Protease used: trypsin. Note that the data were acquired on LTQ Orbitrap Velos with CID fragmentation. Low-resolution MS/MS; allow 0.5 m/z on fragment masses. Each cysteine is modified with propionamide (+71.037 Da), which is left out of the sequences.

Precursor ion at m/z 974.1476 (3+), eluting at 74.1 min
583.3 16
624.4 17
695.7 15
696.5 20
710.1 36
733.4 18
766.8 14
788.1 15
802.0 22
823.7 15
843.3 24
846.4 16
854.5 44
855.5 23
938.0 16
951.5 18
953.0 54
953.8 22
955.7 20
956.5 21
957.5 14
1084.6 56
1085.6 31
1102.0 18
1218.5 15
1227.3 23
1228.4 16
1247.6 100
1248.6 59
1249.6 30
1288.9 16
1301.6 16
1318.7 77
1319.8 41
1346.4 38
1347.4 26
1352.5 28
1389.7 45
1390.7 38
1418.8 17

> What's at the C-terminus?
K, lysine.

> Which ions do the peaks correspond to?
[(1247.6, "y11"), (1318.7, "y12"), (1248.6, "y11 isotope"), (1084.6, "y10"), (1389.7, "y13"), (854.5, "y8"), (1319.8, "y12 isotope"), (1346.4, "y26(2+)"), (1390.7, "y13 isotope"), (710.1, "b14(2+)"), (1085.6, "y10 isotope"), (1352.5, "b26(2+)"), (855.5, "y8 isotope"), (1227.3, "b24(2+)"), (802.0, "b16(2+)"), (696.5, "y6"), (951.5, "y9-H2O"), (733.4, "b7"), (624.4, "y11(2+)"), (1418.8, "b14"), (1301.6, "y12-NH3"), (583.3, "y5"), (846.4, "b8"), (766.8, "b15(2+)")]

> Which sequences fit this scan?
TKGEGM(ox)ILSDAVEAIAAYDDGTIDLHAK (0.99)

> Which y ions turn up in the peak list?
y5, y6, y8, y10, y11, y12, y13 and y26.

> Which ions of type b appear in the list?
b7, b8, b14, b15, b16, b24 and b26.

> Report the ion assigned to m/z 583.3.
The ion y5 accounts for m/z 583.3: the last 5 residues (DLHAK), charge 1+.